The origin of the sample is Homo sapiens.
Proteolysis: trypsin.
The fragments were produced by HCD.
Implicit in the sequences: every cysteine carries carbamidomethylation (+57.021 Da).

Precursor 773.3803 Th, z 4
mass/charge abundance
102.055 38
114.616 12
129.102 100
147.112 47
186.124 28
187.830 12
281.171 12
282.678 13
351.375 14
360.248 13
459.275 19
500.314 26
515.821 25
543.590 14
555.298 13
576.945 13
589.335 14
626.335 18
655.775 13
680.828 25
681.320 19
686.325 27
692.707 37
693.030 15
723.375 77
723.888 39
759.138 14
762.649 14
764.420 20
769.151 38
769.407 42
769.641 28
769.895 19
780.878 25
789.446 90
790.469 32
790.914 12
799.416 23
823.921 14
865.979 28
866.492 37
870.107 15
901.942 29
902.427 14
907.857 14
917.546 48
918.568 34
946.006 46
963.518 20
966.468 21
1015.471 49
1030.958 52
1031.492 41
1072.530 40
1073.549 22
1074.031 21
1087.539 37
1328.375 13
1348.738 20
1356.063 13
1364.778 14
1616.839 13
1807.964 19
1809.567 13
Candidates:
  AEERAELSEGKCAELEEELKTVTNNLK	highly likely, 90%
Chemical formula: C128H216N36O50S; Theoretical neutral mass: 3089.5187 Da; Mass error: -8.6 ppm; Intensity explained: 32%; Bonds covered: 7 of 26; Protein's organism: Homo sapiens; Measured neutral mass: 3089.492 Da
Annotated peaks: 102.055 (imm(E)); 129.102 (y1-H2O); 147.112 (y1); 459.275 (y8²⁺); 515.821 (y9²⁺); 589.335 (y5); 692.707 (y18³⁺); 789.446 (y7); 865.979 (y15²⁺); 917.546 (y8); 1015.471 (b9); 1030.958 (b18²⁺)